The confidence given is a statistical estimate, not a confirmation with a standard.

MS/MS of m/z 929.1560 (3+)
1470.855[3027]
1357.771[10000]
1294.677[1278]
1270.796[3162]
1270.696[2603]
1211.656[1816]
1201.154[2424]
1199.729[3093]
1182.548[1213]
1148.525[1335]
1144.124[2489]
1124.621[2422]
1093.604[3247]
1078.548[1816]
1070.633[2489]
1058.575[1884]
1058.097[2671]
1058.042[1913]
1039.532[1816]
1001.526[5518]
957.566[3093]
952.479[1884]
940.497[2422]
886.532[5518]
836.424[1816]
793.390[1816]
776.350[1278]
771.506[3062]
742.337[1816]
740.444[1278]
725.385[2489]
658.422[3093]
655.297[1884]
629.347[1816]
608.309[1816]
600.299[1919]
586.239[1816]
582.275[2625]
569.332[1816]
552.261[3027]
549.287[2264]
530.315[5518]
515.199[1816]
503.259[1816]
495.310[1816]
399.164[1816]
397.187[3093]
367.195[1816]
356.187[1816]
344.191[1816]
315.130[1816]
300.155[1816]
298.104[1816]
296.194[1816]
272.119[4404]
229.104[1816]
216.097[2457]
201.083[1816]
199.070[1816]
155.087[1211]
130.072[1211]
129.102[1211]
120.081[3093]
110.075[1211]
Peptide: EAALNTALSENNSLSAELADLKAQLAK, 90%
Chemical formula: C118H201N33O44
Calculated monoisotopic mass: 2784.4505 Da
Explained intensity: 34%
Bond coverage: 11 of 26
Precursor neutral mass: 2784.446 Da
Residues the ladder does not order: E1-A3, A7-L8, S9-S13, S15-L18, K22-K27
Peak assignments: y13 at 1357.771, y8 at 886.532, y19 2+ at 1001.526, b3 at 272.119, y21 2+ at 1093.604, y6 at 658.422, y9 at 957.566, y7 at 771.506, y14 at 1470.855, y22 2+ at 1144.124, y23 2+ at 1201.154, b6 at 600.299, int(LAD) at 300.155, b4-H2O at 367.195, y1-H2O at 129.102

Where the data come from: The sample was obtained from Cyprinus carpio. Sample details: material: skin mucus; treatment: Ichthyophthirius multifiliis exposure by cohabitation; time: 1 day post-exposure; group: exposed 1 day. Digestion enzyme: trypsin. Measured on TripleTOF 5600.